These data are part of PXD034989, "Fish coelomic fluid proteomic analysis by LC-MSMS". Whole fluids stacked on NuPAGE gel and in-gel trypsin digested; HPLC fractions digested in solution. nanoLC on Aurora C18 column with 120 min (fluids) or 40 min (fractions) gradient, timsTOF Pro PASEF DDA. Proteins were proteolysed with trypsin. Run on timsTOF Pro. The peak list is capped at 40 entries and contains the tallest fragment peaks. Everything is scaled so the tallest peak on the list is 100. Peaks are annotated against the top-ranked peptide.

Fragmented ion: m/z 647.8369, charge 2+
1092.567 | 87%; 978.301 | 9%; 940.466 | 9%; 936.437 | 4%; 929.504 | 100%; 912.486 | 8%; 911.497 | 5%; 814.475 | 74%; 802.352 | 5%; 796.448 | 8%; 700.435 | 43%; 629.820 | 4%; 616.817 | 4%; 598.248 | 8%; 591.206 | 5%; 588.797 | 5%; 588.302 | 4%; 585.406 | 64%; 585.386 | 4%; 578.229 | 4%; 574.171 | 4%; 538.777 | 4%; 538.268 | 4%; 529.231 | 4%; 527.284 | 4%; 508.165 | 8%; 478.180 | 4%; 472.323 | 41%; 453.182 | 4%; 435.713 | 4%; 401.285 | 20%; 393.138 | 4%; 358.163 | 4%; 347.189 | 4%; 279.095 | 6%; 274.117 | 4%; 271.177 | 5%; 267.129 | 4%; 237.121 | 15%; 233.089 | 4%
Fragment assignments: 401.285 = y3 +LIR | 472.323 = y4 +A | 585.406 = y5 +I | 700.435 = y6 +D | 814.475 = y7 +N | 929.504 = y8 +D | 1092.567 = y9 +Y | 271.177 = y2-NH3 | 911.497 = y8-H2O | 538.268 = y9-NH3(2+) | 588.302 = y10-H2O(2+) | 588.797 = y10-NH3(2+) | 279.095 = int. YD | 393.138 = int. YDN | 508.165 = int. YDND
Peptide call: TTYDNDIALIR
Match confidence: almost certain
Mods: none | Calculated mass: 1293.6565 Da | Error: +2.1 ppm | Matched intensity: 78% | Bond coverage: 7 of 10 | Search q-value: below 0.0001 | Residues whose order the peaks leave open: L9-R11